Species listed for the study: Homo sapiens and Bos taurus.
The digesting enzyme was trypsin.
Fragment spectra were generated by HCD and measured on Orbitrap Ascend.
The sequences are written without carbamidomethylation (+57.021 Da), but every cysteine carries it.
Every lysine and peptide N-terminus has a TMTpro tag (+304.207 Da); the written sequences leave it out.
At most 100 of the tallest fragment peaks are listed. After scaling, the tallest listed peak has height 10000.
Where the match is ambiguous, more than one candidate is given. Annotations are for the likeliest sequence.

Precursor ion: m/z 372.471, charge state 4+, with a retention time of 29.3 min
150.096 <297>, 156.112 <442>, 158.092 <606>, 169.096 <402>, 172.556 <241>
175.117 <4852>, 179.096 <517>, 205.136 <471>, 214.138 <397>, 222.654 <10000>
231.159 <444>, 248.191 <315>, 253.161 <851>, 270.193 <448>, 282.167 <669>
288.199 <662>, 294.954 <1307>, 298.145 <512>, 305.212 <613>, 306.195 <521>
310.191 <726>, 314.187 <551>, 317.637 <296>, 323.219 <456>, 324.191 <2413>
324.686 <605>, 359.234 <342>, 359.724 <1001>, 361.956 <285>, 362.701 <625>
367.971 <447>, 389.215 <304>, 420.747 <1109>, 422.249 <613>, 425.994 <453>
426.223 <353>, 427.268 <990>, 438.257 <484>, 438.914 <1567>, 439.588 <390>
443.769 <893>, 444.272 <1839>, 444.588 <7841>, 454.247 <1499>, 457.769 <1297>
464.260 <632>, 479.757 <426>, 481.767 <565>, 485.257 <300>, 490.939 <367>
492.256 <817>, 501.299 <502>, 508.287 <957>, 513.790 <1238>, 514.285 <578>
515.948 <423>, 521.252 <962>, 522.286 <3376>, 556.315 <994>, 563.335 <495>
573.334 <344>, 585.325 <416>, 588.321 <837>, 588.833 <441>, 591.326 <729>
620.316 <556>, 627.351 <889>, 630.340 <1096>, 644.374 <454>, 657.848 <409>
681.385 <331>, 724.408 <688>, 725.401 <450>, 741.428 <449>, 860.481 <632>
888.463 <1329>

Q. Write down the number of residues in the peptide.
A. The peptide is 10 residues long.

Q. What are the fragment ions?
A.
ion	m/z
y(1)	175.12
y(3) 2+	222.65
y(4)	573.33
y(5)	644.37
y(6)	741.43
y(7) 2+	420.75
y(9) 2+	513.79
b(1) 2+	231.16
b(3) 2+	324.19
b(5) 2+	422.25
b(6) 2+	457.77
b(7) 2+	522.29
b(9) 3+	438.26
y(1)-NH3	158.09
y(2)-NH3	314.19
y(3)-NH3	427.27
y(3)-NH3 2+	214.14
y(4)-NH3	556.32
y(5)-NH3	627.35
y(6)-NH3	724.41
y(6)-NH3 2+	362.70
b(2)-NH3	501.30
b(3)-NH3	630.34
precursor-H2O 4+	367.97
cleaved tag	305.21

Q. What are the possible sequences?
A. RGEVPAELRR (near certain)

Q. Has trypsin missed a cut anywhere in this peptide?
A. The missed-cleavage count is 2, with no cut after R1 and R9.

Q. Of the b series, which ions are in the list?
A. b1, b3, b5, b6, b7 and b9.